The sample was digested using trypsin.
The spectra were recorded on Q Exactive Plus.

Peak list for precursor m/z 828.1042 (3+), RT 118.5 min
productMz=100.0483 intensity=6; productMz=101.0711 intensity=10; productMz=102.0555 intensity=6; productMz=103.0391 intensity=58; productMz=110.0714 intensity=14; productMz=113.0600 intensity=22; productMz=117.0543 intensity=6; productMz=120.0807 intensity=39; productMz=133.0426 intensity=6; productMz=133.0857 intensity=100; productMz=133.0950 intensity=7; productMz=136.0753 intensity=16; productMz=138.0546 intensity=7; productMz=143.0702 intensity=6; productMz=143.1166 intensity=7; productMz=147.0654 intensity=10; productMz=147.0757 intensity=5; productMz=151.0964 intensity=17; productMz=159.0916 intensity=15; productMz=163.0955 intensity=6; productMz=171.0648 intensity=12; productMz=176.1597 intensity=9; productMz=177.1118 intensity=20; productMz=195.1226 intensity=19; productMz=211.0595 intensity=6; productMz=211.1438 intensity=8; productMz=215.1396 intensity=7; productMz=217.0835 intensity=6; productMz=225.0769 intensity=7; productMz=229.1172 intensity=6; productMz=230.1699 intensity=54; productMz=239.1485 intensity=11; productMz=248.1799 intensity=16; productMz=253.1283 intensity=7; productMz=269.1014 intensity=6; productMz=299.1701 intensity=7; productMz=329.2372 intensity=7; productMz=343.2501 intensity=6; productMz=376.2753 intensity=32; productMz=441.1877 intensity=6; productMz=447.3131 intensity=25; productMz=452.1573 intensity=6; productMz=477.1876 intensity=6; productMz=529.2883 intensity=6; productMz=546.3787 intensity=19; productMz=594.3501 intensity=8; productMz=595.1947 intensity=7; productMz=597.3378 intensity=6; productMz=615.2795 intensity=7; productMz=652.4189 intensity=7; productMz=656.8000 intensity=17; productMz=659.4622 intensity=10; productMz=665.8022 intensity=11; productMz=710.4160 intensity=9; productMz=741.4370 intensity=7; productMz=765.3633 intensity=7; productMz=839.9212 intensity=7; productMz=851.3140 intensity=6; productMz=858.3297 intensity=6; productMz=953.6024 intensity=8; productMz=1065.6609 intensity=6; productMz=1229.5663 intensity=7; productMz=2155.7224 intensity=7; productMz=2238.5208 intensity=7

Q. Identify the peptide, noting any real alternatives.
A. [TMT6plex]-HNLFEDEDTAQFFLVAK[TMT6plex]
Probability: 99%

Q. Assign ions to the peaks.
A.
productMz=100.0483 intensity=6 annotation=none; productMz=101.0711 intensity=10 annotation=immonium Q; productMz=102.0555 intensity=6 annotation=immonium E; productMz=103.0391 intensity=58 annotation=none; productMz=110.0714 intensity=14 annotation=immonium H; productMz=113.0600 intensity=22 annotation=none; productMz=117.0543 intensity=6 annotation=none; productMz=120.0807 intensity=39 annotation=immonium F; productMz=133.0426 intensity=6 annotation=none; productMz=133.0857 intensity=100 annotation=none; productMz=133.0950 intensity=7 annotation=none; productMz=136.0753 intensity=16 annotation=none; productMz=138.0546 intensity=7 annotation=none; productMz=143.0702 intensity=6 annotation=none; productMz=143.1166 intensity=7 annotation=none; productMz=147.0654 intensity=10 annotation=none; productMz=147.0757 intensity=5 annotation=none; productMz=151.0964 intensity=17 annotation=none; productMz=159.0916 intensity=15 annotation=none; productMz=163.0955 intensity=6 annotation=none; productMz=171.0648 intensity=12 annotation=none; productMz=176.1597 intensity=9 annotation=none; productMz=177.1118 intensity=20 annotation=none; productMz=195.1226 intensity=19 annotation=none; productMz=211.0595 intensity=6 annotation=none; productMz=211.1438 intensity=8 annotation=none; productMz=215.1396 intensity=7 annotation=none; productMz=217.0835 intensity=6 annotation=none; productMz=225.0769 intensity=7 annotation=none; productMz=229.1172 intensity=6 annotation=none; productMz=230.1699 intensity=54 annotation=whole tag; productMz=239.1485 intensity=11 annotation=none; productMz=248.1799 intensity=16 annotation=none; productMz=253.1283 intensity=7 annotation=none; productMz=269.1014 intensity=6 annotation=none; productMz=299.1701 intensity=7 annotation=none; productMz=329.2372 intensity=7 annotation=none; productMz=343.2501 intensity=6 annotation=none; productMz=376.2753 intensity=32 annotation=y1; productMz=441.1877 intensity=6 annotation=none; productMz=447.3131 intensity=25 annotation=y2; productMz=452.1573 intensity=6 annotation=none; productMz=477.1876 intensity=6 annotation=none; productMz=529.2883 intensity=6 annotation=none; productMz=546.3787 intensity=19 annotation=y3; productMz=594.3501 intensity=8 annotation=b3; productMz=595.1947 intensity=7 annotation=none; productMz=597.3378 intensity=6 annotation=none; productMz=615.2795 intensity=7 annotation=b8^2; productMz=652.4189 intensity=7 annotation=none; productMz=656.8000 intensity=17 annotation=b9-18^2; productMz=659.4622 intensity=10 annotation=y4; productMz=665.8022 intensity=11 annotation=b9^2; productMz=710.4160 intensity=9 annotation=none; productMz=741.4370 intensity=7 annotation=b4; productMz=765.3633 intensity=7 annotation=b11^2; productMz=839.9212 intensity=7 annotation=none; productMz=851.3140 intensity=6 annotation=none; productMz=858.3297 intensity=6 annotation=none; productMz=953.6024 intensity=8 annotation=y6; productMz=1065.6609 intensity=6 annotation=none; productMz=1229.5663 intensity=7 annotation=b8; productMz=2155.7224 intensity=7 annotation=none; productMz=2238.5208 intensity=7 annotation=none

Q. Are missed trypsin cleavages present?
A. None.

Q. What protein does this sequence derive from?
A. Kallikrein 1 (KLK1, A0A9L0TH28), residues 84 to 100; the same sequence is also encoded elsewhere (other genes: 1).

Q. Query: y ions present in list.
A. y1, y2, y3, y4 and y6.